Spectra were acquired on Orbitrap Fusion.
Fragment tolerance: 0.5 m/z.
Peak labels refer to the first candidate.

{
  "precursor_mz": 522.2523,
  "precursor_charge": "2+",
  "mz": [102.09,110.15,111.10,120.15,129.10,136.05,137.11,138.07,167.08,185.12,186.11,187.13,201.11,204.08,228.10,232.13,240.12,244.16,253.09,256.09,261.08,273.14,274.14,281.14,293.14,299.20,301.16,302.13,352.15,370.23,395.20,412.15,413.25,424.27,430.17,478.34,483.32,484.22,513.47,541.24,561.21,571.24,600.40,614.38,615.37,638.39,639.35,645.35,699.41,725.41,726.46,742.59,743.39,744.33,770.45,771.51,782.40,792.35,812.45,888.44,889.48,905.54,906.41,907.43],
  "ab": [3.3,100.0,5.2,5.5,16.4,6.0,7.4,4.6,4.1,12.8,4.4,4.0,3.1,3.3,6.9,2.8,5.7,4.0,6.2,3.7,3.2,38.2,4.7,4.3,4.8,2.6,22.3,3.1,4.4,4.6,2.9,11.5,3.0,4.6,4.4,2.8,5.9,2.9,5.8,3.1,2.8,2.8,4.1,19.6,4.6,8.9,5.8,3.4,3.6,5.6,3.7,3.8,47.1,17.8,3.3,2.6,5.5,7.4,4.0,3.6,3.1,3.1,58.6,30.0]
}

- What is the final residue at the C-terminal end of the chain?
  R, that is, arginine.

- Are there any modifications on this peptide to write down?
  Yes, this peptide carries a heavy SILAC label on R8.

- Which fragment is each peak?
  906.41 [y7], 743.39 [y6], 273.14 [a2], 907.43 [y7 13C], 301.16 [b2], 614.38 [y5], 744.33 [y6 13C], 185.12 [y1], 412.15 [b3-H2O], 136.05 [imm Y], 483.32 [y4], 725.41 [y6-H2O], 370.23 [y3], 615.37 [y5 13C], 430.17 [b3], 167.08 [y1-H2O], 888.44 [y7-H2O], 413.25 [b3-H2O 13C], 561.21 [b4], 299.20 [y2]

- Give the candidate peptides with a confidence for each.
  HYEMLANR[Label:13C(6)15N(4)] (99%)

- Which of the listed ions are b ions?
  b2, b3 and b4.

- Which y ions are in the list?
  y1, y2, y3, y4, y5, y6 and y7.